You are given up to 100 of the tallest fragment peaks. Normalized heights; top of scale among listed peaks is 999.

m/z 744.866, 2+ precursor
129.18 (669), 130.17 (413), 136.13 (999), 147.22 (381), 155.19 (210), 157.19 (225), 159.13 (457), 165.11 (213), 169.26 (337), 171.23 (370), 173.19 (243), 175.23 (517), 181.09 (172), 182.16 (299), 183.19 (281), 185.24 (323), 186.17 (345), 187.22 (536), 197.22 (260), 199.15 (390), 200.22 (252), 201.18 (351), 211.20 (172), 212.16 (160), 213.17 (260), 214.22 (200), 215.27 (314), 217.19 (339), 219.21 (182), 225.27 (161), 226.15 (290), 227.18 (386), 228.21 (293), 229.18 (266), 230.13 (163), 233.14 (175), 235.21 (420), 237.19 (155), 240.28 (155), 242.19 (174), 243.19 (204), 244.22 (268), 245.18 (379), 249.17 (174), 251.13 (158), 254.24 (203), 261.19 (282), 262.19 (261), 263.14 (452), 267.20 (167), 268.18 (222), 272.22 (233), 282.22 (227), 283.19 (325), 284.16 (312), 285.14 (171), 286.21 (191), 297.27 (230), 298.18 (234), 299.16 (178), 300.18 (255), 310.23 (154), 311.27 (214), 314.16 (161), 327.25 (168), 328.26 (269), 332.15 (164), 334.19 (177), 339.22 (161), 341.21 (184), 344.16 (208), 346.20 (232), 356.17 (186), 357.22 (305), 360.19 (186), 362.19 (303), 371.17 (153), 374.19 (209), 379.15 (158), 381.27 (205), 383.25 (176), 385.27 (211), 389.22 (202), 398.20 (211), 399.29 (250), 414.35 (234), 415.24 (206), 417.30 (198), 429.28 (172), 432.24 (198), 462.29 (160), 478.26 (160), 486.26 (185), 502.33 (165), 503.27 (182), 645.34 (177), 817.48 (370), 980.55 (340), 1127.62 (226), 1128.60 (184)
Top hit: FDVFYNTAVWAR - 99%
Mods: none | Cleavages seen: 6 of 11 | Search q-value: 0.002 | Protein: Hexamerin 70b (Hex70b, Q6J4Q1) | Taxon: Apis mellifera | Termini: one end was not made by the enzyme | Stretches of unproven order: F1-D2, N6-V9, W10-A11
Fragment matches:
136.13	imm Y
157.19	y_1-H2O+
159.13	imm W
175.23	y_1+
235.21	a_2+
245.18	b_2-H2O+
263.14	b_2+
334.19	a_3+
344.16	b_3-H2O+
362.19	b_3+
432.24	y_3+
817.48	y_7+
980.55	y_8+
1127.62	y_9+
1128.60	y_9+ iso1

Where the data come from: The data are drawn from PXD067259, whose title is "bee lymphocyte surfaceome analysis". Taxonomy: Apis mellifera. Proteins were proteolysed with trypsin. Acquired on Orbitrap Exploris 240 with HCD. Low-resolution MS/MS; allow 0.5 m/z on fragment masses.